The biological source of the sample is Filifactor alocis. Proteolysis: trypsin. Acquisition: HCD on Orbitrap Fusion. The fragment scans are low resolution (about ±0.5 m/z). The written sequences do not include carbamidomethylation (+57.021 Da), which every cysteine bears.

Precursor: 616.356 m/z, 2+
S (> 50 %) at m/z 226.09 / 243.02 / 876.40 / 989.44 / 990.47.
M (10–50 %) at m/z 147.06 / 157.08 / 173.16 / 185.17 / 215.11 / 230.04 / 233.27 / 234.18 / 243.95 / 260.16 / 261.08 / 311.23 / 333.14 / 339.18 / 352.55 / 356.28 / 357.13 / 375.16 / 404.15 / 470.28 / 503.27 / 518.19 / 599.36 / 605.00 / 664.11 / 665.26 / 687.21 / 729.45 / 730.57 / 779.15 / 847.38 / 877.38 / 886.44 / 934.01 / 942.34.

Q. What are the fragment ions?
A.
ion	m/z
y1 +K	147.06
y2 +L	260.16
y3 +D	375.16
y7	729.45
y8 +F	876.40
y9 +I	989.44
b2 +NQ	243.02
b3 +I	356.28
b4 +F	503.27
y4-H2O	470.28
b2-NH3	226.09
b3-NH3	339.18
a2	215.11
b5-NH3 or y6-NH3	599.36
y8 isotope	877.38

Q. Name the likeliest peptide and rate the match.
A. NQIFLGAIDLK [high]

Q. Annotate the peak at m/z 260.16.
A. The ion observed at m/z 260.16 is y2. It represents the last 2 residues (LK), charge 1+.